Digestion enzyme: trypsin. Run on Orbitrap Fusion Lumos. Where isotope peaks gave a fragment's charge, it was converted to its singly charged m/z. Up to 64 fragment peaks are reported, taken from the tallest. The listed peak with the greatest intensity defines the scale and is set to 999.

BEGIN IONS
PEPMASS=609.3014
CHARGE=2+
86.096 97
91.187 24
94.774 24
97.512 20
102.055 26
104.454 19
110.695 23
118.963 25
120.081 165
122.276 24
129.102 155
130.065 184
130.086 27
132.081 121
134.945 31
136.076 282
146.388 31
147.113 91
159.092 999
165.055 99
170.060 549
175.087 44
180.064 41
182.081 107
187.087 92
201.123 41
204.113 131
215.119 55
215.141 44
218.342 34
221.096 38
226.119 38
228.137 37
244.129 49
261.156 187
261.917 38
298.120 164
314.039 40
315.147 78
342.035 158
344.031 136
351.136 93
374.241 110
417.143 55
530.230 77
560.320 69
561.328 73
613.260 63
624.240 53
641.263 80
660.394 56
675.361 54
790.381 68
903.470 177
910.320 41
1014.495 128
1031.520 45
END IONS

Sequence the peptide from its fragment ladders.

The precursor's neutral mass is 1216.588 Da, given m/z 609.3014 and charge 2+.

y ions, from the C-terminus, starting at water plus a proton (19.018):
y1 147.113: +128.095 = K
y2 261.156: +114.043 = N
y3 374.241: +113.085 = L/I
y4 560.320: +186.079 = W
y6 790.381: +230.061 = possibly D + D
y7 903.470: +113.089 = L/I
y8 1031.520: +128.050 = Q
What is left from the last y ion to MH+: 186.08 = W

Partial sequence: WQL<gap 230.061>WLNK. Read L as L or I.

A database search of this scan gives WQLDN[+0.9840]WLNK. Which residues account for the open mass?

230.061 = DN[+0.9840] (calculated 230.054)
Peptide mass: 1216.588 Da (calculated).

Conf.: very strong, 99%
Peaks accounted for:
- imm(L/I), 86.096
- y1-H2O, 129.102
- y1-NH3, 130.086
- y1, 147.113
- imm(W), 159.092
- internal LN, 228.137
- y2-NH3, 244.129
- y2, 261.156
- b2-NH3, 298.120
- b2, 315.147
- y3, 374.241
- internal DN[+0.9840]W, 417.143
- internal LDN[+0.9840]W, 530.230
- y4, 560.320
- b5-NH3, 641.263
- y6, 790.381
- y7, 903.470
- y8-NH3, 1014.495
- y8, 1031.520